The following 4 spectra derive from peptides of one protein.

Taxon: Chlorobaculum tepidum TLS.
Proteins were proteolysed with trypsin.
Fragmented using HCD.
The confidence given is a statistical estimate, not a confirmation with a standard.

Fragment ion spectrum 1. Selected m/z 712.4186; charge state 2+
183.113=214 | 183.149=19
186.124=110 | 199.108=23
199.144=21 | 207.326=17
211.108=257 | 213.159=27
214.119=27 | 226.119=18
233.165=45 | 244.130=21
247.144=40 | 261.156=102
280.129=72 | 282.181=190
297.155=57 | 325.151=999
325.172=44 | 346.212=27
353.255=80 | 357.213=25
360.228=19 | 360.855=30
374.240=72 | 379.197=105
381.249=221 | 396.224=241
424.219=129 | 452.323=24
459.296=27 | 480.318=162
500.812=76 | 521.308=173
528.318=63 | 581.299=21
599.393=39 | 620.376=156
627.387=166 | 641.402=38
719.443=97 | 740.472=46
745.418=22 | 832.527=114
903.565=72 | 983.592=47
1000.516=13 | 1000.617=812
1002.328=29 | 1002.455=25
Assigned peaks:
  325.151 b3
  1000.617 y9
  211.108 b2
  396.224 a4
  381.249 internal VPAL
  183.113 a2
  282.181 internal PAL
  521.308 y4
  627.387 internal PALVVF
  480.318 internal PALVV
  620.376 y5
  424.219 b4
  832.527 y7
  186.124 internal VN-CO
  261.156 y2
  719.443 y6
  500.812 y9^2+
  903.565 y8
  374.240 y3
  297.155 a3
  983.592 y9-NH3
  247.144 internal VF
  346.212 internal VVF
  459.296 internal LVVF
  213.159 internal LV
  214.119 internal VN
  357.213 y3-NH3
  199.144 internal VV
  244.130 y2-NH3
  360.228 y6^2+
Proposed peptide: (pyro)-QVNVPALVVFLNK
How sure: very strong

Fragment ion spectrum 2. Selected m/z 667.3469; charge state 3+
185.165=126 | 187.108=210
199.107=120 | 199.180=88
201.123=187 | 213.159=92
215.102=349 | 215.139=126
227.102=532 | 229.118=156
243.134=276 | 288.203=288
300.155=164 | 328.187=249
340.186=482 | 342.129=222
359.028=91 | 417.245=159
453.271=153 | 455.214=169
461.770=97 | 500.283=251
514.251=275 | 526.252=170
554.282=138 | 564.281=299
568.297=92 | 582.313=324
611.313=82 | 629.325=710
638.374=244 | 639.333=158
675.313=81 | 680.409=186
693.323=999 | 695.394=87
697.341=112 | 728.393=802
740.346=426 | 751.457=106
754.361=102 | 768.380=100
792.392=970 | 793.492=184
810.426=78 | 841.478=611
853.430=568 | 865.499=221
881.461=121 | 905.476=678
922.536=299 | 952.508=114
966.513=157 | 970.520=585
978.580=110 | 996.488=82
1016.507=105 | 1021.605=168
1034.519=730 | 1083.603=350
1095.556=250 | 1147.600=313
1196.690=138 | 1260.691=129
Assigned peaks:
  693.323 y5
  792.392 y6
  728.393 y6-CH4SO
  1034.519 y8
  629.325 y5-CH4SO
  905.476 y7
  841.478 y7-CH4SO
  970.520 y8-CH4SO
  853.430 b8
  227.102 internal PE
  340.186 internal PEL
  740.346 b7
  1083.603 y9-CH4SO
  215.102 b2
  582.313 internal PELLE
  1147.600 y9
  564.281 y4
  288.203 y2
  243.134 internal EL
  514.251 b5
  500.283 y4-CH4SO
  1095.556 b10
  328.187 b3
  342.129 internal DPE
  187.108 a2
  201.123 internal DI-CO
  455.214 internal DPEL
  300.155 internal DIA
  417.245 y3
  966.513 b9
  229.118 internal DI
  453.271 internal PELL
  1196.690 y10-CH4SO
  1260.691 y10
  185.165 internal LV-CO
  215.139 internal EL-CO
  199.107 internal PE-CO
  1016.507 y8-H2O
  213.159 internal LV
  695.394 internal PELLEL
  675.313 y5-H2O
Proposed peptide: VDIADPELLELVEM(ox)ELR
How sure: very strong

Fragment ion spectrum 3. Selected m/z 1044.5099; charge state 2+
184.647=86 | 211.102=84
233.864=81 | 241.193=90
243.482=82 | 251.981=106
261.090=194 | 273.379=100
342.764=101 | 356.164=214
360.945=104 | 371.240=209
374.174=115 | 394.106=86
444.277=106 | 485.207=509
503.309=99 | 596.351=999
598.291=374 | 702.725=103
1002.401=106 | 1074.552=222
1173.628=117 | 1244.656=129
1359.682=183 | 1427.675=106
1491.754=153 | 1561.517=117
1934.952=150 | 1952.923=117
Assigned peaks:
  596.351 y5
  485.207 b4
  598.291 b5
  1074.552 y9
  356.164 b3
  371.240 y3
  261.090 internal ME
  1359.682 y12
  1244.656 y11
  1173.628 y10
  374.174 internal IME
Proposed peptide: (pyro)-QIMELMDAVDSYIPQPVR
How sure: very strong

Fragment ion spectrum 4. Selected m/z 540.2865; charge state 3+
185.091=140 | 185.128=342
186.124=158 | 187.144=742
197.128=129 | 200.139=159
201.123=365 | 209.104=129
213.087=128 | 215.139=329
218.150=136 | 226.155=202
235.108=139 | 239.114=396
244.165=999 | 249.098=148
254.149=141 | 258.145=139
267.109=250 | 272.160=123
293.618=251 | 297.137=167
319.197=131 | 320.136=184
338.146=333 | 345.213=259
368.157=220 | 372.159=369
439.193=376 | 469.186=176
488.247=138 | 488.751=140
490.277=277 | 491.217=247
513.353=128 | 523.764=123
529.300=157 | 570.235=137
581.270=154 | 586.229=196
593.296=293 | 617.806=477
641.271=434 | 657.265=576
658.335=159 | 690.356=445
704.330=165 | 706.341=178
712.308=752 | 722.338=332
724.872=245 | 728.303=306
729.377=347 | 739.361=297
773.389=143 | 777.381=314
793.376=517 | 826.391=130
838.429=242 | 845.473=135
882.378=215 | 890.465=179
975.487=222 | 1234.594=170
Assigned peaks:
  244.165 a3
  617.806 y11^2+
  201.123 y2-NH3
  722.338 y6-NH3
  739.361 y6
  593.296 y5-NH3
  724.872 y13^2+
  838.429 y7
  975.487 y8
  1234.594 y11
  200.139 y2-H2O
  254.149 b3-H2O
  488.751 y8^2+ iso1
  488.247 y8^2+
  218.150 y2
  319.197 y3
  272.160 b3
  523.764 y9^2+
Proposed peptide: GITISTAHVEYQTAK
How sure: very strong
Probable co-eluting peptide: THEAM(ox)AALAETMTPK [z=3] - b2 239.114, y3 345.213, b3 368.157, b4 439.193, b5 586.229, b6 657.265, y6 706.341, b7 728.303, y7 777.381, y8 890.465

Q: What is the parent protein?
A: Elongation factor Tu (tuf, Q8KAH0).

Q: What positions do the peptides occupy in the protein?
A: GITISTAHVEYQTAK (60-74), QVNVPALVVFLNK (125-137), VDIADPELLELVEMELR (138-154), QIMELMDAVDSYIPQPVR (187-204).

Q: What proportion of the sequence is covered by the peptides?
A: A total of 63 of 393 residues (16%).